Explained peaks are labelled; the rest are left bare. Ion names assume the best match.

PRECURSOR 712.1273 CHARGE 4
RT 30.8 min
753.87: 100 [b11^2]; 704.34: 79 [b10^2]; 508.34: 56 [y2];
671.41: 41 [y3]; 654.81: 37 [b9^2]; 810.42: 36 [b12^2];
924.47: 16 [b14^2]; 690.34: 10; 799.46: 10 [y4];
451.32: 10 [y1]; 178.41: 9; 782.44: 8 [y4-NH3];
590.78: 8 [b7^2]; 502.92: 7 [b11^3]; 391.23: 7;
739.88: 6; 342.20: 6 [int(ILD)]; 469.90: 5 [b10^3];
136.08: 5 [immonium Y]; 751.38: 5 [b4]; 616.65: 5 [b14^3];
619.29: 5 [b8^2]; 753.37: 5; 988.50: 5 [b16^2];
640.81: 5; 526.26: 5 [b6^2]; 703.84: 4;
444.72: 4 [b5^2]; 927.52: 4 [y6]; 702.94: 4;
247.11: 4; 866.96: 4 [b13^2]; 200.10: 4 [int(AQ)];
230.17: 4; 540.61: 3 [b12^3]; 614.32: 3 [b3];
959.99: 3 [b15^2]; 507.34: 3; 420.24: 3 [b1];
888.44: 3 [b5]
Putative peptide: (tmtpro)-DGHHHYEGAVVILDAGAQYGK(tmtpro), probability 0.99
PTMs: a TMTpro tag on the N-terminus and a TMTpro tag on K21
Elemental formula: C115[13C]14H195N31[15N]4O37
Error: -0.1 ppm
Explained intensity: 89%
Bond coverage: 19 of 20
Source protein: GMP synthase [glutamine-hydrolyzing] (GMPS, P49915)
Residues: 19-39
Taxon: Homo sapiens
Precursor neutral mass: 2844.480 Da
Order not fixed by the main ion series: G2-H3

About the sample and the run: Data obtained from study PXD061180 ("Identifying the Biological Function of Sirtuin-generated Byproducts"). Origin (species): Homo sapiens. Sample conditions: strain: HCT116; material: cell lysate; extract: soluble fraction after 48-58 °C heat gradient; multiplexed treatments: water control, O-acetyl-ADP-ribose, ADP-ribose, nicotinamide, NAD, AMP (1 mM each). Protease: trypsin. The instrument in this experiment was Orbitrap Fusion Lumos; ions were fragmented by HCD.